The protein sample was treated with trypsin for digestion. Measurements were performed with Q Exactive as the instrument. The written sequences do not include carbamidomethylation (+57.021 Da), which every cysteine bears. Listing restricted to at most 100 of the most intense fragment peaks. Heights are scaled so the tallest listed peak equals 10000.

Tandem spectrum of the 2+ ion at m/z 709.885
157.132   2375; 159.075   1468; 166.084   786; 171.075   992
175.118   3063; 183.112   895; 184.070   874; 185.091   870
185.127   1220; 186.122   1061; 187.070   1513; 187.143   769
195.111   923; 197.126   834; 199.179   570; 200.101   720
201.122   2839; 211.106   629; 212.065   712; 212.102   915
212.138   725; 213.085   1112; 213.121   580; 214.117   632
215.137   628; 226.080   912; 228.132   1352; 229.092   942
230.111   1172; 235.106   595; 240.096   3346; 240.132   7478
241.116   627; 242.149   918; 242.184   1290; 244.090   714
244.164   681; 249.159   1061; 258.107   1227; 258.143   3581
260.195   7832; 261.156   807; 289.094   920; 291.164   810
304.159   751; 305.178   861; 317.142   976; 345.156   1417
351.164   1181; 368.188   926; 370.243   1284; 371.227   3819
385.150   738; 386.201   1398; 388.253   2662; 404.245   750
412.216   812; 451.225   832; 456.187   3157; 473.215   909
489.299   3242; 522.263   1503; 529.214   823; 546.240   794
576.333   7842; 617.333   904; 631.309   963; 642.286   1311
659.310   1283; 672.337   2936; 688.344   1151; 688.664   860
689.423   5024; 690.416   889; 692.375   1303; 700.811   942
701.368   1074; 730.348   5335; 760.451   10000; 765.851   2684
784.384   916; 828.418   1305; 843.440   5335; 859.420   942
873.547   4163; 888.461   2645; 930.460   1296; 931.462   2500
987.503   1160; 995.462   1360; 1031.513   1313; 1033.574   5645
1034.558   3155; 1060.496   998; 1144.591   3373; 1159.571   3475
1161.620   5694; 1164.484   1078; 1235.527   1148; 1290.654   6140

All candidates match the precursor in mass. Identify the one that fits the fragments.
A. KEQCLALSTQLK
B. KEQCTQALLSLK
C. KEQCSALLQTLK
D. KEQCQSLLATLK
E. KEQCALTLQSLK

Choice A (KEQCLALSTQLK). Matched b and y ion counts: 18 for A, 9 for B, 11 for C, 10 for D and 11 for E.

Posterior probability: 99%
Matched peaks: 260.195 (y2); 388.253 (y3); 489.299 (y4); 576.333 (y5); 689.423 (y6); 760.451 (y7); 873.547 (y8); 1033.574 (y9); 1161.620 (y10); 1290.654 (y11); 258.143 (b2); 386.201 (b3); 659.310 (b5); 730.348 (b6); 843.440 (b7); 930.460 (b8); 1031.513 (b9); 1159.571 (b10); 242.184 (y2-18); 370.243 (y3-18); 371.227 (y3-17); 1144.591 (y10-17); 240.132 (b2-18); 241.116 (b2-17); 368.188 (b3-18); 642.286 (b5-17); 701.368 (prec-17^2+); 157.132 (internal LA-28); 183.112 (internal LS-18); 185.127 (internal LA); 201.122 (internal LS); 212.102 (internal TQ-18); 230.111 (internal TQ); 240.096 (internal EQ-18); 242.149 (internal QL); 258.107 (internal EQ); 289.094 (internal QC); 317.142 (internal STQ); 345.156 (internal CLA); 473.215 (internal QCLA)